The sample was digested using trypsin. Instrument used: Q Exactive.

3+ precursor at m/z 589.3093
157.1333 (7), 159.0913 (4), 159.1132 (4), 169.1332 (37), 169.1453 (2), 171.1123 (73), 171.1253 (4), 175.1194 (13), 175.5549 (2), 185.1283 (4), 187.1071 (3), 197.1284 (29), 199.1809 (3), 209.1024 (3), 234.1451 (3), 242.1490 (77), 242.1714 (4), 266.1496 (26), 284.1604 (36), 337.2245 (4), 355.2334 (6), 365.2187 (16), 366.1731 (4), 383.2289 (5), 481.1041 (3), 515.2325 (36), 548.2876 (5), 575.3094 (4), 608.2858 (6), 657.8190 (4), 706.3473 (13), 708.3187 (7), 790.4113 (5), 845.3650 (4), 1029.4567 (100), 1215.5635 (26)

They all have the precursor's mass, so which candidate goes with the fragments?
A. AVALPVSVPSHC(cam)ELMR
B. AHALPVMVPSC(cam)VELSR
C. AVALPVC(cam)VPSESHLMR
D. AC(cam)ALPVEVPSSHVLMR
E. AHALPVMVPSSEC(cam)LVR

AVALPVSVPSHC(cam)ELMR, choice A.

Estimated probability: 99%
Fragment matches: y1 = 175.1194, y4 = 548.2876, y5 = 708.3187, y6 = 845.3650, y8 = 1029.4567, y8²⁺ = 515.2325, y10 = 1215.5635, y10²⁺ = 608.2858, y11²⁺ = 657.8190, y12²⁺ = 706.3473, b2 = 171.1123, b3 = 242.1490, b4 = 355.2334, b4-H2O = 337.2245, internal AL-CO = 157.1333, internal VS-CO = 159.1132, internal PV-CO = 169.1332, internal AL = 185.1283, internal VS = 187.1071, internal PV = 197.1284, internal PVS-H2O = 266.1496, internal PVS = 284.1604, internal PVSV = 383.2289